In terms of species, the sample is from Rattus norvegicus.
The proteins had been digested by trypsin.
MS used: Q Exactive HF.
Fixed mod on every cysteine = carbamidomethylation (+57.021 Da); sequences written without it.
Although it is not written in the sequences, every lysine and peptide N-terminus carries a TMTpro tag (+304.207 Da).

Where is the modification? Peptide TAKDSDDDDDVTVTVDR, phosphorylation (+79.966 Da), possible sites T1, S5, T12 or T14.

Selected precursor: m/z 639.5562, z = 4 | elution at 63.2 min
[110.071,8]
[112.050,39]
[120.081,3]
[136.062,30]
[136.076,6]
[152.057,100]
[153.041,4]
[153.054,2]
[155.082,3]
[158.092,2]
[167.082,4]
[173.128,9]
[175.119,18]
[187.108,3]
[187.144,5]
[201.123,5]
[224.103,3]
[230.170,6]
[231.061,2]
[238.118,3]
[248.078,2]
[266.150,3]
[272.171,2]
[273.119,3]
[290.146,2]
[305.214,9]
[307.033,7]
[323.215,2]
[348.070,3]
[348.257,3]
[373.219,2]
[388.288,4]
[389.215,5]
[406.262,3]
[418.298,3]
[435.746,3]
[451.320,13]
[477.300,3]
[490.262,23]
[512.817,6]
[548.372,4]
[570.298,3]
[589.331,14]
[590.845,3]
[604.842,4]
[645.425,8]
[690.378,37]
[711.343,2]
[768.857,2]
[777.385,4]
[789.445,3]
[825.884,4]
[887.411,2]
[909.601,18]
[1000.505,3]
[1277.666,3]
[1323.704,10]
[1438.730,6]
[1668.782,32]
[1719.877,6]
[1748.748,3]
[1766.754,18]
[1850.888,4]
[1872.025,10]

A modification at S5 accounts for b1 at 406.262, b4^2 at 512.817 and b3 at 909.601, whereas one at T1 does not. Ion evidence (y6 at 690.378, y7 at 789.445 and b10 at 1766.754) fits S5, not T12. ion(s): y4 at 490.262, y6 at 690.378 and b10 at 1766.754 | fits: S5 | does not fit: T14. The site is S5, that is, TAKDS(ph)DDDDDVTVTVDR.

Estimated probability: 99%
Peak assignments: 690.378 y6, 1668.782 b10-H3PO4, 490.262 y4, 909.601 b3, 175.119 y1, 1766.754 b10, 589.331 y5, 1323.704 b7-H3PO4, 305.214 cleaved tag, 1438.730 b8-H3PO4, 512.817 b4^2, 389.215 y3, 604.842 b6-H3PO4^2, 777.385 b9-H3PO4^2, 406.262 b1, 477.300 b2, 1748.748 b10-H2O, 273.119 y2-NH3, 789.445 y7, 711.343 b7^2, 290.146 y2, 158.092 y1-NH3, 768.857 b8^2